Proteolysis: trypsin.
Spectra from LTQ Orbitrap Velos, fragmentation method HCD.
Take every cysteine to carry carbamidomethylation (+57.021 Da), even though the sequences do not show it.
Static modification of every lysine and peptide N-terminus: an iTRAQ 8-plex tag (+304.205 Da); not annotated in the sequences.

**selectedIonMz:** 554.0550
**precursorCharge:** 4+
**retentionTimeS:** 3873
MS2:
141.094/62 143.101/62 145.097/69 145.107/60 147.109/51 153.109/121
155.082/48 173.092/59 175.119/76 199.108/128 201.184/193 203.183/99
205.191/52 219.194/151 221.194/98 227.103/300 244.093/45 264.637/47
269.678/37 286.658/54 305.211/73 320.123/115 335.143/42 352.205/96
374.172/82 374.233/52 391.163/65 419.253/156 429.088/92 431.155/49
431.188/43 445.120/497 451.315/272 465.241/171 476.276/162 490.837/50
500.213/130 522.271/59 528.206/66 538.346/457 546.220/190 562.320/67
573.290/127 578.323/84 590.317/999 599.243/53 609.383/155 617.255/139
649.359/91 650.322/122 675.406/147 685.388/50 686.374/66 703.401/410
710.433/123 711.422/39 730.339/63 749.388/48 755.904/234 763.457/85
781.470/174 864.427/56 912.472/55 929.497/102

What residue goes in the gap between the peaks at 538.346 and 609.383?
Delta = 71.037; match: alanine (A) (residue mass 71.037).

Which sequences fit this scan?
- NGNLPEFGDAIATASK 99%

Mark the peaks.
145.097 → int(AT-28)
155.082 → int(AT-18)
173.092 → int(AT)
199.108 → int(PE-28)
227.103 → int(PE)
244.093 → int(GDA)
269.678 → y(2)(2+)
305.211 → tag ion
320.123 → int(FGD)
374.172 → int(PEF)
391.163 → int(FGDA)
419.253 → b(1)
431.188 → int(PEFG)
451.315 → y(1)
476.276 → b(2)
538.346 → y(2)
546.220 → int(PEFGD)
562.320 → a(3)
573.290 → b(3)-17
590.317 → b(3)
609.383 → y(3)
617.255 → int(PEFGDA)
675.406 → a(4)
685.388 → b(4)-18
686.374 → b(4)-17
703.401 → b(4)
710.433 → y(4)
755.904 → y(12)(2+)
763.457 → y(5)-18
781.470 → y(5)
912.472 → b(6)-17
929.497 → b(6)

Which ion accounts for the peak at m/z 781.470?
The signal at m/z 781.470 is annotated y(5): the last 5 residues (ATASK), charge 1+.

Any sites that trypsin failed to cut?
No.

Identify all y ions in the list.
y1, y2, y3, y4, y5 and y12.